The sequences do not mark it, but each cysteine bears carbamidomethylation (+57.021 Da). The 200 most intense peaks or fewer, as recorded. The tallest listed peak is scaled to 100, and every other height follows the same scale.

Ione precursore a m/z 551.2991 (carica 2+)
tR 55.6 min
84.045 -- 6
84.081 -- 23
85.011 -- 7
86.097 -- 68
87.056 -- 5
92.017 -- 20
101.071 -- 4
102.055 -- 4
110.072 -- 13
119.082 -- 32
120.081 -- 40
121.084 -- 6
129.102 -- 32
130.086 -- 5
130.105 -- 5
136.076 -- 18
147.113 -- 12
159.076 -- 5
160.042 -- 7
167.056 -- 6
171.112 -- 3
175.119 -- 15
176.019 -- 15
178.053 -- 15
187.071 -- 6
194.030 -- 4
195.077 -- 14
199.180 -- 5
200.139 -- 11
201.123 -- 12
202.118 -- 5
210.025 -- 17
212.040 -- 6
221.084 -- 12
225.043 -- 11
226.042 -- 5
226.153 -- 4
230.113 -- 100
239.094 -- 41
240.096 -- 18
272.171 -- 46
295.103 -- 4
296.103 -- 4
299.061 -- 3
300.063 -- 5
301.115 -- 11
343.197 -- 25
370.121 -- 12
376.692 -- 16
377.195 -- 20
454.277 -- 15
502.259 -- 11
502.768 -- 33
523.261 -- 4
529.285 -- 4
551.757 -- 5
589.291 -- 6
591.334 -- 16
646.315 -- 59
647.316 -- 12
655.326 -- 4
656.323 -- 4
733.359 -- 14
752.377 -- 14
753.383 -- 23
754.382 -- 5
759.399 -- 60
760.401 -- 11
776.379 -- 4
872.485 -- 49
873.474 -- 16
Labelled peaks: 84.045 -> immonium E-H2O; 86.097 -> immonium L/I; 101.071 -> immonium Q; 102.055 -> immonium E; 175.119 -> y1; 202.118 -> a2; 230.113 -> b2; 343.197 -> b3; 502.259 -> y4; 589.291 -> y5; 646.315 -> y6; 647.316 -> y6 isotope; 759.399 -> y7; 760.401 -> y7 isotope; 872.485 -> y8
ID: TQILGSPTER (99%)
Modifications: none
Calculated mass: 1100.5826 Da
Mass error: +1.0 ppm
Intensity explained: 38%
Bond coverage: 6 of 9
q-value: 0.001
Order not fixed by the main ion series: T1-Q2, P7-E9

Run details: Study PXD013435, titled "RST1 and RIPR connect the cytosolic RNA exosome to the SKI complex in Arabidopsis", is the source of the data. The sample comes from Arabidopsis thaliana. Sample details: strain: Col-0; material: flower buds. Digestion was done with trypsin. Acquired on Q Exactive.